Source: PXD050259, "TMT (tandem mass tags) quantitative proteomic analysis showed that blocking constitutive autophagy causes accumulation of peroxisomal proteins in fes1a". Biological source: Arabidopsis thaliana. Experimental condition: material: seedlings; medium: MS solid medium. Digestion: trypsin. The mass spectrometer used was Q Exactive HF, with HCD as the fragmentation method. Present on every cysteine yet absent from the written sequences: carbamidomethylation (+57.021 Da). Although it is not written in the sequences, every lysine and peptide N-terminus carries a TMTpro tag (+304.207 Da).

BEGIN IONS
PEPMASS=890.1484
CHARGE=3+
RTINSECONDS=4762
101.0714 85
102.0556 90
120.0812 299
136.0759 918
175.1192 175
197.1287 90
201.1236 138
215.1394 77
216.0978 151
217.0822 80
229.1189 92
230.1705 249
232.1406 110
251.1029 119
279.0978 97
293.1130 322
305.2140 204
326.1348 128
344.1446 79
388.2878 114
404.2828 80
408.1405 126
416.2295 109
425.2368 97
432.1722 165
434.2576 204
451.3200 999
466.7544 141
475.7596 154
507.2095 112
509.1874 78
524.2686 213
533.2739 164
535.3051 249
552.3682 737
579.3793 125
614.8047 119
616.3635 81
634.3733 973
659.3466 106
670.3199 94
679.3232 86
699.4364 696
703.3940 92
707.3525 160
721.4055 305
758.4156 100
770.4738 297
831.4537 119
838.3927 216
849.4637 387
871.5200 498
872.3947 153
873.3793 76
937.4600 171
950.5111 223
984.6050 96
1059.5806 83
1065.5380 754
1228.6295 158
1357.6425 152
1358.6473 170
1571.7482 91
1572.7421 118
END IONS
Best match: ETVSQTDYEVDLITAFTK - 99%
Chemical formula: C107[13C]14H192N22[15N]4O40
Error: +3.5 ppm
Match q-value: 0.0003
Precursor neutral mass: 2667.423 Da
Order not shown by the fragments: Y8-E9, V10-D11
Assignments: 451.3200 -> y1, 634.3733 -> b3, 136.0759 -> Y immonium, 1065.5380 -> b7, 552.3682 -> y2, 699.4364 -> y3, 871.5200 -> y5, 849.4637 -> b5, 293.1130 -> int. YE, 721.4055 -> b4, 120.0812 -> F immonium, 770.4738 -> y4, 535.3051 -> b2, 950.5111 -> b6, 434.2576 -> b1, 305.2140 -> tag ion, 1358.6473 -> b9 isotope, 432.1722 -> int. SQTD, 1357.6425 -> b9, 216.0978 -> int. SQ, 201.1236 -> int. TV, 326.1348 -> int. EVD-H2O, 408.1405 -> int. DYE, 831.4537 -> b5-H2O, 251.1029 -> int. DY-CO, 1572.7421 -> b11 isotope, 507.2095 -> int. DYEV, 279.0978 -> int. DY, 984.6050 -> y6, 229.1189 -> int. EV, 703.3940 -> b4-H2O, 1571.7482 -> b11, 197.1287 -> int. IT-H2O, 102.0556 -> E immonium, 101.0714 -> Q immonium, 616.3635 -> b3-H2O, 217.0822 -> int. TD, 344.1446 -> int. EVD, 509.1874 -> int. TDYE, 215.1394 -> int. IT